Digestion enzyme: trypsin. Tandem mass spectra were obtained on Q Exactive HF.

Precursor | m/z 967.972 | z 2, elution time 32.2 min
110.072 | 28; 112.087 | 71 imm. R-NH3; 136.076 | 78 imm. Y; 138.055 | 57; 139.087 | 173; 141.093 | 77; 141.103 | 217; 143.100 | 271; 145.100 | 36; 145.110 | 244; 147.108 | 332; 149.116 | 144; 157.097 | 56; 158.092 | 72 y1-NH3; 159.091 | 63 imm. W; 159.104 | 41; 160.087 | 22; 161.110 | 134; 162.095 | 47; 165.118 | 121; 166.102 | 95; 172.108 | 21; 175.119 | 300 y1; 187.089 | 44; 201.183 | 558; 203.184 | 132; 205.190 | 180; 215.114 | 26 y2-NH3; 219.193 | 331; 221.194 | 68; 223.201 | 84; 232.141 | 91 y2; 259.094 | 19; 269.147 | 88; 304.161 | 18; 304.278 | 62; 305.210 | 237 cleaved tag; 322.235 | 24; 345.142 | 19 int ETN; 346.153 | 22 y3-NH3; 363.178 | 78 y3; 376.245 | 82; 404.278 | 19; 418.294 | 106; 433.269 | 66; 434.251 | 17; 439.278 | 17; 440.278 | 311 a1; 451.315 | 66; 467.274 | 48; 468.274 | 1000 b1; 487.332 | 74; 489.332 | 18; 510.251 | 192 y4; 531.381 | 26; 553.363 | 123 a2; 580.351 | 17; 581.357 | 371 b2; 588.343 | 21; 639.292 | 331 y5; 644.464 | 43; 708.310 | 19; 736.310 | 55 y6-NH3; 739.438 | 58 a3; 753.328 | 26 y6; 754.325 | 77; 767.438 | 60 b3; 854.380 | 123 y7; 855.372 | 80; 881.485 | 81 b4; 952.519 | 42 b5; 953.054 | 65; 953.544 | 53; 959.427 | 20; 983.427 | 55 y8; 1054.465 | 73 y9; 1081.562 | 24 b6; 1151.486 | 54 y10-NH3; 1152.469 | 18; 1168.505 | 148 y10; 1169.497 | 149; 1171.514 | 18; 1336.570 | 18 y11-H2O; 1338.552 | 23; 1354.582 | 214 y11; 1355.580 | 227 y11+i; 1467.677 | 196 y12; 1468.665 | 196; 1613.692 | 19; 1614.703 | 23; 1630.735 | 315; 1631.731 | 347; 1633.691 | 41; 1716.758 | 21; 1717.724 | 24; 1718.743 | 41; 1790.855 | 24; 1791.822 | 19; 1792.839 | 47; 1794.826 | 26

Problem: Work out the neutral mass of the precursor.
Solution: It comes to 1933.929 Da, via (m/z − 1.00728) × 2.

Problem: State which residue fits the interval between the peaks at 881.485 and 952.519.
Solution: Gap: 71.034 | Match: alanine (A) | Residue mass: 71.037

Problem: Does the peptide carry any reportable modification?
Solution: Yes, the peptide is modified: an iTRAQ 8-plex tag on the N-terminus.

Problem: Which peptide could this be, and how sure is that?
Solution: [+304.2054]-YLWNAETNEFMGR
Reliability: 0.99

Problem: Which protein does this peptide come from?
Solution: Sodium/potassium-transporting ATPase subunit beta (A0A3Q1GEV4), residues 78 to 90 (not unique: other genes encoding it, 1).

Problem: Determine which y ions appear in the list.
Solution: y1, y2, y3, y4, y5, y6, y7, y8, y9, y10, y11 and y12.